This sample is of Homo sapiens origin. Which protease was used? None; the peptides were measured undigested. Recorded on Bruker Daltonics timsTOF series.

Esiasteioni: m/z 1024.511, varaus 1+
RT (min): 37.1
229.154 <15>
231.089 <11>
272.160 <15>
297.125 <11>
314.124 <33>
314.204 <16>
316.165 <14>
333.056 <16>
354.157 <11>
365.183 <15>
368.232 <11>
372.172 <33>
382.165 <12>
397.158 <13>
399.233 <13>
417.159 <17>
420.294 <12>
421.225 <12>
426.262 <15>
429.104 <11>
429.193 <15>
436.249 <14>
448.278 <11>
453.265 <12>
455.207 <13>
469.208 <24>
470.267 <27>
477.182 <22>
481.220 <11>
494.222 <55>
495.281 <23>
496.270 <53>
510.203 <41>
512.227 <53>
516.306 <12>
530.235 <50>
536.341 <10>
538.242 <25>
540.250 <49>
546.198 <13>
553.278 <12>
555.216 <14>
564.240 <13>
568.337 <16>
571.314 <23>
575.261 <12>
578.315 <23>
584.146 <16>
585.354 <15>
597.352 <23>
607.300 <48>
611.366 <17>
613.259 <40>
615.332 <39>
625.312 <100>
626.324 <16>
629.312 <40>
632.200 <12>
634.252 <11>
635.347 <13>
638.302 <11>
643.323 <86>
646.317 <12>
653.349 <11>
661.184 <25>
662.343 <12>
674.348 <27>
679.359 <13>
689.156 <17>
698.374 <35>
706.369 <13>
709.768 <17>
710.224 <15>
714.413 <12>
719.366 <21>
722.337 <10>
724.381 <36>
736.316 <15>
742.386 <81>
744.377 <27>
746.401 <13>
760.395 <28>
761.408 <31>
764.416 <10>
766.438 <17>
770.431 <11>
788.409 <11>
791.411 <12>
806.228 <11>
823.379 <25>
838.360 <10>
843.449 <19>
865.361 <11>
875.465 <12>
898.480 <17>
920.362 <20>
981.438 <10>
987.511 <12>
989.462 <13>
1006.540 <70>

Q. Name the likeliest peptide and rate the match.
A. {"EELGTLVTY": "99%"}

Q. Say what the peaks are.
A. b6-H2O 625.31 | b6 643.32 | b7 742.39 | parent-H2O 1006.54 | b5-H2O 512.23 | b5 530.24 | a6 615.33 | b7-H2O 724.38 | b3 372.17 | y4 495.28 | y5-H2O 578.32 | b8 843.45 | y7 766.44 | b6-H2O isotope 626.32 | int. TLV 314.20 | b4 429.19 | int. LGT 272.16 | y6-H2O 635.35 | a2 231.09 | y6 653.35

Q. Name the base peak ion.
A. m/z: 625.312 | Ion: b6-H2O | Description: the first 6 residues (EELGTL), charge 1+ after loss of water

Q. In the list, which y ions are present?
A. y4, y6 and y7.